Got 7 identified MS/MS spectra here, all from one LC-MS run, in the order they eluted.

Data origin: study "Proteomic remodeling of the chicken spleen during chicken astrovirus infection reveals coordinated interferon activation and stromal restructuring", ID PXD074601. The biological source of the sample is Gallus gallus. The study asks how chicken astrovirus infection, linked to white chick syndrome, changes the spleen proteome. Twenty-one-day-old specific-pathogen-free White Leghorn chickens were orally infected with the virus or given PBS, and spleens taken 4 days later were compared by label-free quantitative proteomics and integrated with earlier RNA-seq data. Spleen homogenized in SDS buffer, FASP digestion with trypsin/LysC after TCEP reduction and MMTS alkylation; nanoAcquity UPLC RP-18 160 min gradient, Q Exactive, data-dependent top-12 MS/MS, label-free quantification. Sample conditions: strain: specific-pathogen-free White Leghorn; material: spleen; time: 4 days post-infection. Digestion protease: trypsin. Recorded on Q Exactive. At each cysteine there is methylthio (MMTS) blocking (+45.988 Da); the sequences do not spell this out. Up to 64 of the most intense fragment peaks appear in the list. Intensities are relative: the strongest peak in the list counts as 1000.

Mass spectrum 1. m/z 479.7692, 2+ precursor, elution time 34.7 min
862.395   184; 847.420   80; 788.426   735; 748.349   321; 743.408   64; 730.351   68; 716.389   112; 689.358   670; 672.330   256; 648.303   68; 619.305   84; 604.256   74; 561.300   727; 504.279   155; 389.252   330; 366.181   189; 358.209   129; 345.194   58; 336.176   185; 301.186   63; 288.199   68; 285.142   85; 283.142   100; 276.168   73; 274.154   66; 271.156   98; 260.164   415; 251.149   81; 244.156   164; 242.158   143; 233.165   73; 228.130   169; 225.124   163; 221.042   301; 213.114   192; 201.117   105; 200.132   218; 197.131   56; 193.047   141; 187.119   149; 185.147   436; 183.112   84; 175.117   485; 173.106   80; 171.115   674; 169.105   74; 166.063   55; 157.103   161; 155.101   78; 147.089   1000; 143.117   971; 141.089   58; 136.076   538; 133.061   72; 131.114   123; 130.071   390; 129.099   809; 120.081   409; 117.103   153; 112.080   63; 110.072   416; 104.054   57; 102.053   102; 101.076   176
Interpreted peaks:
y1 +R: 175.117
y2 +L: 288.199
y3 +T: 389.252
y4 +D: 504.279
y5 +G: 561.300
y6 +Q: 689.358
y7 +V: 788.426
b2 +AV: 171.115
y6-NH3: 672.330
y6-H2O²⁺: 336.176
a2: 143.117
Interpretation: AVVQGDTLR [confident, 99%]
Theoretical neutral mass: 957.5243 Da
Backbone bonds with an ion: 7 of 8
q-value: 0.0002

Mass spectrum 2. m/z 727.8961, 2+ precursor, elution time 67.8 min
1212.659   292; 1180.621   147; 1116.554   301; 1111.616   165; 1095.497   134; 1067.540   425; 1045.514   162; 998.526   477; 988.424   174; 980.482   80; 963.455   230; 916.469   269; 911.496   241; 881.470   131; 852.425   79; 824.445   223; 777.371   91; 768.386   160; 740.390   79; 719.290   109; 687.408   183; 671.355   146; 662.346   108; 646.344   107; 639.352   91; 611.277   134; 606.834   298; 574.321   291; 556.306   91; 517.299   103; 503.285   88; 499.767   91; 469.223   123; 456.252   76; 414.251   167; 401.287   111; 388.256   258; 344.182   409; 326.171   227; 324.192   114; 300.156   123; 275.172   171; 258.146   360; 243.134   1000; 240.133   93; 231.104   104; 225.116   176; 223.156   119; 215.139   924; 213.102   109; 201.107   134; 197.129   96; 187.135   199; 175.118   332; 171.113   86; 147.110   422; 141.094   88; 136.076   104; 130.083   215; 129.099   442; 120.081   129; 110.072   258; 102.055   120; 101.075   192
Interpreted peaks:
y2 +QK: 275.172
y3 +I: 388.256
y4 +D: 503.285
y5 +A: 574.321
y6 +I: 687.408
y8 +SH: 911.496
y8²⁺: 456.252
y9 +S: 998.526
y9²⁺: 499.767
y10 +L: 1111.616
y10²⁺: 556.306
y11 +T: 1212.659
y11²⁺: 606.834
y12²⁺ +E: 671.355
b2 +IE: 243.134
b3 +T: 344.182
b7: 768.386
b8 +I: 881.470
b10 +AD: 1067.540
b11 +I: 1180.621
y2-NH3: 258.146
y12-H2O²⁺: 662.346
b3-H2O: 326.171
a2: 215.139
a7: 740.390
internal IAD: 300.156
immonium E: 102.055
immonium H: 110.072
Interpretation: IETLSSHIADIQK [confident, 99%]
Theoretical neutral mass: 1453.7777 Da
Backbone bonds with an ion: 10 of 12
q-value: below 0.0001

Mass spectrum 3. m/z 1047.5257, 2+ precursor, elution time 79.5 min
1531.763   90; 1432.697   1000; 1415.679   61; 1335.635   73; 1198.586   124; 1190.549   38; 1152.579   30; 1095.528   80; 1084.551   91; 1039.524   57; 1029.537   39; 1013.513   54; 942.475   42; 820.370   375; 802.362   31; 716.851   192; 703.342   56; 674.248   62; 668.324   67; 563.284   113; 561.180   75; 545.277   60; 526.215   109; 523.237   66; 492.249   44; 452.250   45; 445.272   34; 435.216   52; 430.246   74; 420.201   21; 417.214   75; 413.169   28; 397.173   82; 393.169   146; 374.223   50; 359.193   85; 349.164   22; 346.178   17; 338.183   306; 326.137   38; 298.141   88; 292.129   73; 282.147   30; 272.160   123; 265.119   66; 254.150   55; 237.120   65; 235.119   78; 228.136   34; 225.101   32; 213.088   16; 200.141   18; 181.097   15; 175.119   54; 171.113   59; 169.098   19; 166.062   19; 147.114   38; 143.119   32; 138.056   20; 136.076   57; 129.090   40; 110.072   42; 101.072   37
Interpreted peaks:
y1 +R: 175.119
y2 +Y: 338.183
y7: 942.475
y8 +A: 1013.513
y9 +A: 1084.551
y10 +N: 1198.586
y11 +H: 1335.635
y11²⁺: 668.324
y12 +P: 1432.697
y12²⁺: 716.851
y13 +V: 1531.763
b2 +AV: 171.113
b3 +T: 272.160
b5 +YQ: 563.284
b11: 1152.579
y12-NH3: 1415.679
b3-H2O: 254.150
b4-H2O: 417.214
b5-H2O: 545.277
a2: 143.119
internal QV-CO: 200.141
internal QV: 228.136
internal PH: 235.119
internal TY: 265.119
internal YQ: 292.129
internal PHN: 349.164
internal PHNA: 420.201
internal VTYQ: 492.249
immonium Q: 101.072
immonium H: 110.072
immonium Y: 136.076
Interpretation: AVTYQVPHNAAVQVYDYR [confident, 99%]
Theoretical neutral mass: 2093.0330 Da
Backbone bonds with an ion: 11 of 17
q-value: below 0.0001

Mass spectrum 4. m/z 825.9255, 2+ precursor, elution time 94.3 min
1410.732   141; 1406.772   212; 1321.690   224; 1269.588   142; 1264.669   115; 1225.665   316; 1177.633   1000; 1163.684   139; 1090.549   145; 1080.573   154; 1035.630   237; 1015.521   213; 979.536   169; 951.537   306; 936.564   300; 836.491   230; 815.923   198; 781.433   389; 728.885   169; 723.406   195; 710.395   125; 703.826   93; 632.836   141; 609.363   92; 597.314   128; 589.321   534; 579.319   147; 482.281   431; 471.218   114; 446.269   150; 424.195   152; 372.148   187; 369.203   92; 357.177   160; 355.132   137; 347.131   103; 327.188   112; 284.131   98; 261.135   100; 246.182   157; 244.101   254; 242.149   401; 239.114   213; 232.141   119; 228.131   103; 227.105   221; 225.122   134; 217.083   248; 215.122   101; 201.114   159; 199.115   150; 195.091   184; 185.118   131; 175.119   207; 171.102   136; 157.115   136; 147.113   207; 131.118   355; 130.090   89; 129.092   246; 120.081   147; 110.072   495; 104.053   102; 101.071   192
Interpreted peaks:
y1 +R: 175.119
y2 +G: 232.141
y4 +HL: 482.281
y5 +D: 597.314
y6 +L: 710.395
y7 +A: 781.433
y9 +GI: 951.537
y10 +E: 1080.573
y11 +P: 1177.633
y11²⁺: 589.321
y12 +S: 1264.669
y12²⁺: 632.836
y13 +G: 1321.690
b2 +TD: 217.083
internal GIA: 242.149
immonium H: 110.072
Interpretation: TDLGSPEGIALDHLGR [confident, 99%]
Theoretical neutral mass: 1649.8373 Da
Backbone bonds with an ion: 12 of 15
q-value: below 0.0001

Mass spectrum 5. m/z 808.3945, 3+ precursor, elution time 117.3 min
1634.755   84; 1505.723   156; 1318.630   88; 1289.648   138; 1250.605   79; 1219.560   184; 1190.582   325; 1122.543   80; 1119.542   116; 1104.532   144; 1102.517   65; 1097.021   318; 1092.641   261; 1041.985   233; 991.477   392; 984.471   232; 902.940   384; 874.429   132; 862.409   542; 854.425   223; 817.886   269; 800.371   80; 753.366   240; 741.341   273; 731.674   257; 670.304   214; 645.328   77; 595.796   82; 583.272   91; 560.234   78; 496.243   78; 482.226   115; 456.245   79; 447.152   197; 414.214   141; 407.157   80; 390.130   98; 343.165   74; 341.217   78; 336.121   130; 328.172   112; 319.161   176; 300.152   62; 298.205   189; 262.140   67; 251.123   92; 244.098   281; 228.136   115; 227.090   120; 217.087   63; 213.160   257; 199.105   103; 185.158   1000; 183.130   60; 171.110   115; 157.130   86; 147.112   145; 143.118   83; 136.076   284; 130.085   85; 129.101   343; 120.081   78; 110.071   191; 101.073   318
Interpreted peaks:
y1 +K: 147.112
y2 +D: 262.140
y3 +G: 319.161
y4 +Y: 482.226
y5 +T: 583.272
y6 +S: 670.304
y7 +A: 741.341
y8 +L: 854.425
y9 +H: 991.477
y9²⁺: 496.243
y10 +Q: 1119.542
y11 +A: 1190.582
y11²⁺: 595.796
y12 +V: 1289.648
y12²⁺: 645.328
y14 +SE: 1505.723
y14²⁺: 753.366
y15 +E: 1634.755
y15²⁺: 817.886
y16²⁺ +L: 874.429
y17²⁺ +G: 902.940
y18²⁺ +Y: 984.471
y19²⁺ +D: 1041.985
b2 +LV: 213.160
b3 +Q: 341.217
b4 +D: 456.245
y1-H2O: 129.101
y1-NH3: 130.085
y10-NH3: 1102.517
internal VQ: 228.136
internal DYG: 336.121
internal QDY: 407.157
immonium H: 110.071
immonium Y: 136.076
Interpretation: LVQDYGLESEVAQHLASTYGDK [confident, 99%]
Theoretical neutral mass: 2422.1652 Da
Backbone bonds with an ion: 19 of 21
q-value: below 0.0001

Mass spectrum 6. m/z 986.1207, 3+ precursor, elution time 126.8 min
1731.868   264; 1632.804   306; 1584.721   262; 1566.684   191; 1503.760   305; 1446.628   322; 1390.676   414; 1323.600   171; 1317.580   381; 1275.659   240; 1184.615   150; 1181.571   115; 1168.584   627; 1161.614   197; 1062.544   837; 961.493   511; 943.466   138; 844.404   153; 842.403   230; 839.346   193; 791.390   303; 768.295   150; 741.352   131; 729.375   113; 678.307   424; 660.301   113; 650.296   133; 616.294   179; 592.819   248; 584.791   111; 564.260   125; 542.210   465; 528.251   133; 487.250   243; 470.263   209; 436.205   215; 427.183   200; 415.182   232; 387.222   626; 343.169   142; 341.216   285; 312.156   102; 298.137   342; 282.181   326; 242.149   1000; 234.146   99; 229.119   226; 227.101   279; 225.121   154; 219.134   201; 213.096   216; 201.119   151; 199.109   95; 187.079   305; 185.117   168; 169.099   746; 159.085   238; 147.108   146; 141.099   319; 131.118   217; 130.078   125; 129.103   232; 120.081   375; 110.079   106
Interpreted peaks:
y2 +LS: 219.134
y4 +PA: 387.222
b6: 741.352
b7 +T: 842.403
b10 +PNQ: 1181.571
b12²⁺ +SS: 678.307
b15 +ASA: 1584.721
y2-H2O: 201.119
b15-H2O: 1566.684
immonium F: 120.081
Interpretation: EFDVIHTPNQSSASAPDVDDPEAFPALS [fairly confident, 90%]
Theoretical neutral mass: 2955.3410 Da
Backbone bonds with an ion: 7 of 27
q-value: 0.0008
Probably mixed in: LQVELDNVTGLLNQSDSK [z=2] - y2 234.146, b2 242.149, b3 341.216, y4 436.205, y5 564.260, y7 791.390, y9 961.493, y10 1062.544, y13 1390.676, y14 1503.760, y15 1632.804, y16 1731.868

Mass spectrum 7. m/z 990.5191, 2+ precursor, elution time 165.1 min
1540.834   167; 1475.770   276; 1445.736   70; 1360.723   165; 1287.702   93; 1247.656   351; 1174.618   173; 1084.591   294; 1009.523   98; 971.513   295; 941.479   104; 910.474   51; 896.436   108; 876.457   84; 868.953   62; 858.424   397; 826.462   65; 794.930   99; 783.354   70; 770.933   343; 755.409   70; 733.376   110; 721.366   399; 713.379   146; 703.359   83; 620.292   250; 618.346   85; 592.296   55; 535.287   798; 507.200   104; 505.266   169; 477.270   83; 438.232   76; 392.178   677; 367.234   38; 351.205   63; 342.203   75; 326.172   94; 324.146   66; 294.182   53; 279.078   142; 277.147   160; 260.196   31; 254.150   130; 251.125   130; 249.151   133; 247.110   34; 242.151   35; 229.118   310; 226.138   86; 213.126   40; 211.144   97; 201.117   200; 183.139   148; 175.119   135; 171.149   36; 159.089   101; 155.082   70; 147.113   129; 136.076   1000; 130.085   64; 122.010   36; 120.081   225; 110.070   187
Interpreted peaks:
y1 +K: 147.113
y2 +F: 294.182
y3 +G: 351.205
y4 +S: 438.232
y5 +P: 535.287
y6 +W: 721.366
y7 +H: 858.424
y8 +I: 971.513
y9 +L: 1084.591
y10 +Y: 1247.656
y12 +DL: 1475.770
y13²⁺ +L: 794.930
y14²⁺ +Y: 876.457
b2 +LD: 229.118
b3 +Y: 392.178
b4 +L: 505.266
b5 +D: 620.292
b6 +L: 733.376
b7 +Y: 896.436
b8 +L: 1009.523
b11 +IHW: 1445.736
y1-NH3: 130.085
y6-H2O: 703.359
a4: 477.270
a5: 592.296
internal HW: 324.146
internal LDL: 342.203
immonium H: 110.070
immonium F: 120.081
immonium Y: 136.076
immonium W: 159.089
Interpretation: LDYLDLYLIHWPSGFK [confident, 99%]
Theoretical neutral mass: 1979.0193 Da
Backbone bonds with an ion: 14 of 15
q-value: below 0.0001